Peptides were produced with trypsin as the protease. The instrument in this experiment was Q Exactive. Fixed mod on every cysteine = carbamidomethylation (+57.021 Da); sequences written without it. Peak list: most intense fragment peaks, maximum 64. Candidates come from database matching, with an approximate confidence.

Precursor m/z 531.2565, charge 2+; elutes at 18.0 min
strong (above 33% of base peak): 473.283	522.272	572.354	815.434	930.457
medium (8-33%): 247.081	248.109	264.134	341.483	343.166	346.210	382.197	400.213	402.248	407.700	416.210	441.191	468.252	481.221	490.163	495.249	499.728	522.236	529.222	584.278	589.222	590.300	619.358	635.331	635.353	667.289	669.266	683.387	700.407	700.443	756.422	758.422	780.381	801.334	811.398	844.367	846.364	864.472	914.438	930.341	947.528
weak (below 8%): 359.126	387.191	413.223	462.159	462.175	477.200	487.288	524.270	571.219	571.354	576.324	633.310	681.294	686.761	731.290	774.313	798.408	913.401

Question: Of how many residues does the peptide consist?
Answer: 9 amino acid residues.

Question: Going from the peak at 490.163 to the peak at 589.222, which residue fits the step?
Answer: Here the gap is 99.059, a match for valine (V) with its residue mass of 99.068.

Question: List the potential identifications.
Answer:
  MDDQVANIR (prob. 99%)

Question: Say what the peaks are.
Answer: 572.354 y5; 473.283 y4; 815.434 y7; 930.457 y8; 683.387 y6-NH3; 490.163 b4; 402.248 y3; 700.407 y6; 589.222 b5; 571.219 b5-H2O; 798.408 y7-NH3; 774.313 b7

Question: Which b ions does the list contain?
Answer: b4, b5 and b7.

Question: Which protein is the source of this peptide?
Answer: Guanylate kinase 1 (CHLRE_08g377350v5, A0A2K3DHS7), residues 750 to 758.